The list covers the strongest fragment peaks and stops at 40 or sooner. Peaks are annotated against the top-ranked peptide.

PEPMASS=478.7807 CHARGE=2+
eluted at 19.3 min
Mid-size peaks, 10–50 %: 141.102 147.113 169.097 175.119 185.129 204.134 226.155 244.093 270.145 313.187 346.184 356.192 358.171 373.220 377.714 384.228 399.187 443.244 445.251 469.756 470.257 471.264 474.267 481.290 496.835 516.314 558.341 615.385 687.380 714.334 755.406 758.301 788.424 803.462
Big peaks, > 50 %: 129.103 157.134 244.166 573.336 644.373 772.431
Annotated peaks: 175.119 = y1 +R, 373.220 = y3 +PT, 474.267 = y4 +T, 573.336 = y5 +V, 644.373 = y6 +A, 772.431 = y7 +Q, 185.129 = b2 +AL, 313.187 = b3 +Q, 384.228 = b4 +A, 356.192 = y3-NH3, 755.406 = y7-NH3, 377.714 = y7-H2O++, 157.134 = a2
Candidate: ALQAVTPTR
How sure: almost certain
Not ruled out: none
Modifications: none
Elemental formula: C41H73N13O13
Error: +1.8 ppm
Share of listed intensity explained: 45%
Observed mass: 955.547 Da
Residues whose order the peaks leave open: A1-L2, P7-T8

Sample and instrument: This one is from Moorella thermoacetica ATCC 39073. Experimental condition: strain: ATCC 39073. Proteins were cut into peptides with trypsin. The instrument in this experiment was Orbitrap Fusion Lumos; ions were fragmented by HCD.